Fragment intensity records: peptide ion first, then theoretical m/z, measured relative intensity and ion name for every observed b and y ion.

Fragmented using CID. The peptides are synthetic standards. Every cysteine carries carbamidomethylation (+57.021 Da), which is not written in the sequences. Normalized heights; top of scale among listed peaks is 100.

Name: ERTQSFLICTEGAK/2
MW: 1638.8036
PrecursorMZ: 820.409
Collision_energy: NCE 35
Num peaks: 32
275.171 21 y3
286.151 5 b2
387.199 4 b3
404.214 9 y4
446.234 2 y8^2
488.267 3 b8^2
505.262 20 y5
515.257 5 b4
563.284 10 y10^2
568.282 2 b9^2
602.289 6 b5
618.806 2 b10^2
627.313 3 y11^2
665.292 74 y6
683.327 4 b11^2
747.356 9 b13^2
749.358 17 b6
755.888 100 y13^2
778.376 41 y7
862.442 44 b7
891.460 21 y8
975.526 96 b8
1038.529 18 y9
1125.561 15 y10
1135.556 26 b9
1236.604 15 b10
1253.620 4 y11
1354.667 14 y12
1365.647 54 b11
1422.668 14 b12
1493.705 39 b13
1510.768 2 y13

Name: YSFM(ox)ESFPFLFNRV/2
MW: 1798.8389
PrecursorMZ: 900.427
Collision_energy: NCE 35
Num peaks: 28
274.187 2 y2
388.230 14 y3
398.171 3 b3
520.290 2 y8^2
535.299 35 y4
545.206 8 b4
628.327 4 y10^2
648.383 30 y5
674.249 11 b5
701.845 7 y11^2
761.281 16 b6
775.379 27 y12^2
795.451 13 y6
818.895 12 y13^2
841.887 26 b13^2
892.504 100 y7
908.349 3 b7
1005.402 2 b8
1039.572 23 y8
1126.604 23 y9
1152.471 15 b9
1255.647 17 y10
1265.555 15 b10
1402.682 5 y11
1412.623 8 b11
1526.666 3 b12
1549.751 1 y12
1636.783 1 y13

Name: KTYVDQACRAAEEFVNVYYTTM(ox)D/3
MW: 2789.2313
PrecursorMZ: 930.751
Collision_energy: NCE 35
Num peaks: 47
281.080 4 y2
304.158 1 b5^2
368.187 1 b6^2
382.128 7 y3
393.213 1 b3
403.706 1 b7^2
483.176 10 y4
492.282 1 b4
561.772 1 b9^2
597.290 1 b10^2
607.309 3 b5
632.809 3 b11^2
646.239 16 y5
697.330 6 b12^2
735.367 2 b6
761.851 9 b13^2
806.404 3 b7
809.302 35 y6
835.386 14 b14^2
884.920 43 b15^2
908.371 15 y7
912.909 17 y15^2
941.941 4 b16^2
966.435 2 b8
991.475 100 b17^2
992.924 29 y16^2
1022.414 11 y8
1028.443 2 y17^2
1073.007 67 b18^2
1092.472 3 y18^2
1121.482 5 y9
1122.536 3 b9
1149.986 2 y19^2
1154.539 69 b19^2
1193.573 1 b10
1199.520 1 y20^2
1205.063 38 b20^2
1255.586 36 b21^2
1264.610 1 b11
1268.550 4 y10
1331.575 2 y22^2
1393.653 1 b12
1397.593 2 y11
1522.695 1 b13
1526.635 1 y12
1597.673 1 y13
1669.764 1 b14

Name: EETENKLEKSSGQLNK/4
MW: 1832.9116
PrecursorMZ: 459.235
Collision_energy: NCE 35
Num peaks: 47
131.081 1 y2^2
147.113 1 y1
187.624 3 y3^2
251.653 5 y4^2
259.092 2 b2
261.156 8 y2
280.164 1 y5^2
323.680 1 y6^2
330.845 1 y9^3
360.140 3 b3
366.164 1 b6^2
367.852 3 b9^3
368.540 9 y10^3
374.240 54 y3
411.238 1 y11^3
422.706 2 b7^2
425.874 1 b11^3
431.243 9 y8^2
444.881 2 b12^3
449.253 100 y12^3
487.227 64 b8^2
489.183 2 b4
495.764 77 y9^2
502.298 6 y4
525.262 2 b14^3
551.275 4 b9^2
552.306 27 y10^2
559.320 2 y5
594.791 4 b10^2
603.226 1 b5
616.354 1 y11^2
638.307 1 b11^2
646.352 1 y6
666.818 48 b12^2
730.847 1 b13^2
731.321 1 b6
733.384 2 y7
737.897 1 y13^2
787.389 1 b14^2
788.420 1 y14^2
844.405 1 b7
844.410 1 b15^2
861.479 1 y8
973.447 1 b8
990.521 1 y9
1103.605 1 y10
1188.574 1 b10

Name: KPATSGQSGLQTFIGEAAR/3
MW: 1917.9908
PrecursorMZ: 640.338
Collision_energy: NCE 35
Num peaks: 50
226.155 1 b2
243.140 1 b5^2
246.156 4 y2
252.132 1 y5^2
297.192 1 b3
308.674 2 y6^2
317.193 8 y3
335.680 1 b7^2
379.196 1 b8^2
382.208 3 y7^2
398.240 5 b4
407.706 2 b9^2
432.732 5 y8^2
446.236 18 y4
464.248 9 b10^2
485.272 3 b5
496.762 13 y9^2
503.257 100 y5
528.278 19 b11^2
542.293 5 b6
553.304 3 y10^2
578.801 14 b12^2
581.814 2 y11^2
616.341 83 y6
625.330 8 y12^2
652.336 16 b13^2
670.352 5 b7
689.360 2 y13^2
708.878 44 b14^2
717.870 1 y14^2
737.388 13 b15^2
757.384 3 b8
761.386 2 y15^2
763.410 32 y7
801.910 5 b16^2
811.910 2 y16^2
814.405 7 b9
837.428 10 b17^2
847.429 4 y17^2
864.457 32 y8
872.947 3 b18^2
895.955 1 y18^2
927.489 20 b10
992.516 10 y9
1055.548 7 b11
1105.600 1 y10
1156.596 2 b12
1162.621 1 y11
1249.654 1 y12
1303.664 1 b13

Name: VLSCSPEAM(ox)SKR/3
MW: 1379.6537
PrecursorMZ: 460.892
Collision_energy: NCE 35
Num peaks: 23
175.119 1 y1
213.160 9 b2
269.144 1 y4^2
300.192 1 b3
303.214 1 y2
304.663 3 y5^2
369.184 1 y6^2
390.246 3 y3
417.711 2 y7^2
461.227 1 y8^2
537.281 1 y4
541.242 3 y9^2
547.254 1 b5
584.758 100 y10^2
603.778 1 b11^2
608.318 1 y5
641.300 8 y11^2
644.307 1 b6
737.361 1 y6
773.350 1 b7
834.414 1 y7
844.387 1 b8
921.446 1 y8

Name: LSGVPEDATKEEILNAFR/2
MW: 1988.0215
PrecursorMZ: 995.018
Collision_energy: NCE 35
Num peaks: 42
322.187 1 y2
357.213 2 b4
393.224 1 y3
454.266 1 b5
507.267 4 y4
560.311 1 y9^2
564.283 1 b11^2
583.309 1 b6
610.835 1 y10^2
620.352 7 y5
646.354 2 y11^2
685.346 1 b13^2
698.336 2 b7
703.867 5 y12^2
733.436 9 y6
768.389 1 y13^2
769.373 2 b8
798.909 2 b15^2
816.915 100 y14^2
834.428 1 b16^2
862.478 10 y7
866.449 4 y15^2
870.420 1 b9
894.960 12 y16^2
907.962 1 b17^2
938.476 6 y17^2
998.515 1 b10
1119.616 9 y9
1127.558 2 b11
1220.663 10 y10
1256.600 3 b12
1291.700 13 y11
1369.685 2 b13
1406.727 6 y12
1482.769 2 b14
1535.770 1 y13
1596.812 1 b15
1632.823 34 y14
1667.849 1 b16
1731.891 1 y15
1788.913 1 y16
1814.917 1 b17

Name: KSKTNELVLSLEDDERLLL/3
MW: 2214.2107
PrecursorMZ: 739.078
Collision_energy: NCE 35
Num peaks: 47
216.134 1 b2
245.186 2 y2
280.164 1 b5^2
322.211 1 y5^2
344.229 1 b3
358.270 1 y3
401.227 1 b7^2
437.237 1 y7^2
445.277 1 b4
450.761 2 b8^2
501.759 1 y8^2
507.303 5 b9^2
514.371 2 y4
550.819 2 b10^2
558.301 2 y9^2
559.320 1 b5
601.817 1 y10^2
607.361 10 b11^2
643.414 2 y5
658.359 57 y11^2
671.882 9 b12^2
688.362 2 b6
707.893 2 y12^2
729.396 5 b13^2
758.441 3 y6
764.435 1 y13^2
786.909 4 b14^2
801.446 2 b7
851.431 3 b15^2
873.468 7 y7
900.515 3 b8
929.481 22 b16^2
936.502 1 y16^2
986.023 100 b17^2
1000.549 1 y17^2
1002.510 10 y8
1013.599 2 b9
1042.565 26 b18^2
1100.631 1 b10
1115.594 2 y9
1202.626 2 y10
1213.715 1 b11
1315.710 1 y11
1342.758 1 b12
1414.779 1 y12
1457.785 1 b13
1572.812 1 b14

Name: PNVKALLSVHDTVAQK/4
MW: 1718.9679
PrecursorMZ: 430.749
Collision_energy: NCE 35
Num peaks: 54
147.113 8 y1
212.103 17 b2
220.137 3 b4^2
223.142 3 y4^2
255.655 3 b5^2
275.171 4 y2
299.831 3 y8^3
311.171 17 b3
312.197 18 b6^2
328.842 3 y9^3
331.179 4 y6^2
346.208 22 y3
353.882 35 b10^3
366.536 9 y10^3
368.739 11 b7^2
392.224 60 b11^3
399.709 18 y7^2
404.231 13 y11^3
412.255 20 b8^2
425.907 19 b12^3
439.266 10 b4
445.277 18 y4
449.243 8 y8^2
458.930 6 b13^3
461.790 4 b9^2
470.609 3 y13^3
482.609 9 b14^3
492.759 49 y9^2
503.631 38 y14^3
510.303 4 b5
525.295 10 b15^3
530.319 20 b10^2
541.646 100 y15^3
546.325 28 y5
549.301 80 y10^2
587.833 7 b11^2
605.843 6 y11^2
623.388 7 b6
638.356 9 b12^2
641.362 24 y12^2
661.352 22 y6
687.891 16 b13^2
705.409 3 y13^2
723.409 23 b14^2
736.472 3 b7
754.943 1 y14^2
787.438 1 b15^2
798.410 3 y7
811.965 1 y15^2
823.504 2 b8
897.479 1 y8
922.572 1 b9
984.511 1 y9
1097.595 1 y10

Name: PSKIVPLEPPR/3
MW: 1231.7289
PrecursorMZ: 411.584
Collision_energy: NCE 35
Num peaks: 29
157.097 1 b3^2
175.119 5 y1
185.092 15 b2
185.116 15 y3^2
249.637 6 y4^2
263.173 4 b5^2
272.172 7 y2
306.179 3 y5^2
311.700 12 b6^2
313.187 4 b3
354.706 67 y6^2
368.242 32 b7^2
369.224 100 y3
404.240 2 y7^2
426.271 1 b4
432.763 53 b8^2
460.782 2 y8^2
481.289 3 b9^2
498.267 35 y4
524.829 6 y9^2
525.340 23 b5
568.345 14 y10^2
611.351 9 y5
622.392 1 b6
708.404 5 y6
735.476 4 b7
807.472 1 y7
864.519 4 b8
920.556 1 y8

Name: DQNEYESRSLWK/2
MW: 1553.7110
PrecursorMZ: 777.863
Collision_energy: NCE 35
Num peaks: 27
244.093 7 b2
333.192 22 y2
358.136 4 b3
446.276 3 y3
453.246 3 y7^2
487.178 10 b4
511.712 1 b8^2
533.308 10 y4
534.777 4 y8^2
555.228 2 b9^2
599.299 5 y9^2
611.770 3 b10^2
650.242 3 b5
656.320 29 y10^2
689.409 8 y5
704.810 7 b11^2
720.349 100 y11^2
779.284 1 b6
866.316 2 b7
905.484 26 y7
1022.417 11 b8
1068.547 42 y8
1109.449 8 b9
1197.590 10 y9
1222.533 66 b10
1311.633 12 y10
1408.613 36 b11

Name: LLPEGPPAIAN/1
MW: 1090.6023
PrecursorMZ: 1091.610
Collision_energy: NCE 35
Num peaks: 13
453.271 1 b4
485.272 1 y5
510.292 1 b5
582.325 15 y6
607.345 1 b6
639.346 14 y7
704.398 1 b7
768.389 1 y8
775.435 6 b8
865.441 100 y9
888.519 34 b9
959.556 23 b10
978.525 1 y10